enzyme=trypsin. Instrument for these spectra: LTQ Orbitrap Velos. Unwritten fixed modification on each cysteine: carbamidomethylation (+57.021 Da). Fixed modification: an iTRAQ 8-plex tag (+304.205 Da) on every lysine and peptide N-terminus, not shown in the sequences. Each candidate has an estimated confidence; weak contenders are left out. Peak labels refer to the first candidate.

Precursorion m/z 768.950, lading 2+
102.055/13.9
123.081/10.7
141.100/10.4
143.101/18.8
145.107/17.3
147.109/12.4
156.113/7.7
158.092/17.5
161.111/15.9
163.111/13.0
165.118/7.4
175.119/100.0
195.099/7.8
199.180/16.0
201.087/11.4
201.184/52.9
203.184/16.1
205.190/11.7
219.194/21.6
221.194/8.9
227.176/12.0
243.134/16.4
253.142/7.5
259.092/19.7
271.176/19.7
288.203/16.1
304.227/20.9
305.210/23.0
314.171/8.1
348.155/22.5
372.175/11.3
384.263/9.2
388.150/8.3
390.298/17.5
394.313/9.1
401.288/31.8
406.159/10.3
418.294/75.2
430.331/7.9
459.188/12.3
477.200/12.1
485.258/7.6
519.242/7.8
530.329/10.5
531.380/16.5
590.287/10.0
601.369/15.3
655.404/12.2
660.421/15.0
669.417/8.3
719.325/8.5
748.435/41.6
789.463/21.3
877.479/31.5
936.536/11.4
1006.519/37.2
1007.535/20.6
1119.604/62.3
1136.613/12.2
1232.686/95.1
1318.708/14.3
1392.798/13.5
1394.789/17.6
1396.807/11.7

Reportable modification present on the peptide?
None to report.

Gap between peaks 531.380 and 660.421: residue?
Delta = 129.041; match: glutamate (E) (residue mass 129.043).

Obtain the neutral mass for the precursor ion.
It is 1535.885 Da, since (m/z − 1.00728) × 2 gives that value.

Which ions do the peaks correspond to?
175.119 -> y1; 288.203 -> y2; 401.288 -> y3; 530.329 -> y4; 601.369 -> y5; 748.435 -> y6; 877.479 -> y7; 1006.519 -> y8; 1119.604 -> y9; 418.294 -> b1; 531.380 -> b2; 660.421 -> b3; 789.463 -> b4; 936.536 -> b5; 1136.613 -> b7; 158.092 -> y1-NH3; 271.176 -> y2-NH3; 384.263 -> y3-NH3; 390.298 -> a1; 199.180 -> LL-CO internal; 201.087 -> AE internal; 227.176 -> LL internal; 243.134 -> LE internal; 259.092 -> EE internal; 314.171 -> AEL internal; 348.155 -> EFA internal; 372.175 -> LEE internal; 388.150 -> EEF-H2O internal; 406.159 -> EEF internal; 477.200 -> EEFA internal; 519.242 -> LEEF internal; 102.055 -> imm E; 305.210 -> intact tag

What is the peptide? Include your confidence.
LLEEFAELLR (0.99)

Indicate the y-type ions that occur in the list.
y1, y2, y3, y4, y5, y6, y7, y8 and y9.

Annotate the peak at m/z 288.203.
That peak, m/z 288.203, is y2: the last 2 residues (LR), charge 1+.

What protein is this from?
USP domain-containing protein (PTTT1_LOCUS30961, A0A8J9SA56), residues 54 to 63.